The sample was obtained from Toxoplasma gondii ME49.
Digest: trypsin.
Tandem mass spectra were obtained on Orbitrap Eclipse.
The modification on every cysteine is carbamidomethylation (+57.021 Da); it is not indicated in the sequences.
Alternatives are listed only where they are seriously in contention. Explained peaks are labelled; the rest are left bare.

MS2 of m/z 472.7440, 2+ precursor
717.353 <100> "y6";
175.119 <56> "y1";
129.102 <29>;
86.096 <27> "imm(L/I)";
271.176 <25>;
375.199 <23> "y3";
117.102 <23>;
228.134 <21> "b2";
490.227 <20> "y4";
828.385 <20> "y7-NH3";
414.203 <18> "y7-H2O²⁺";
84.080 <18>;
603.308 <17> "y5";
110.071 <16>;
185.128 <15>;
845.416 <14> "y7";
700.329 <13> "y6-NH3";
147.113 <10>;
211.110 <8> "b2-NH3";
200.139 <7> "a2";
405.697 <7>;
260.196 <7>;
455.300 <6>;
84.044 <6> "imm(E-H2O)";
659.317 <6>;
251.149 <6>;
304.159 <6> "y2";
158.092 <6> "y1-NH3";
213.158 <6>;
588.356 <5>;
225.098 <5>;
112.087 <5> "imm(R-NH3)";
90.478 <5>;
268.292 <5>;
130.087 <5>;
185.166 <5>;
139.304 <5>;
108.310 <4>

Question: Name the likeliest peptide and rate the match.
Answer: VQNLDAER
Estimated confidence: 0.99

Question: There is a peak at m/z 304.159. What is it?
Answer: The signal at m/z 304.159 corresponds to y2, namely the last 2 residues (ER), charge 1+.

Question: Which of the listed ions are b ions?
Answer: b2.

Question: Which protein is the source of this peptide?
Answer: DEAD/DEAH box helicase domain-containing protein (TGME49_294350, A0A125YTI6), residues 1071 to 1078.

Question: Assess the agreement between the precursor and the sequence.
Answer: Error +1.2 ppm vs. calculated m/z 472.7434.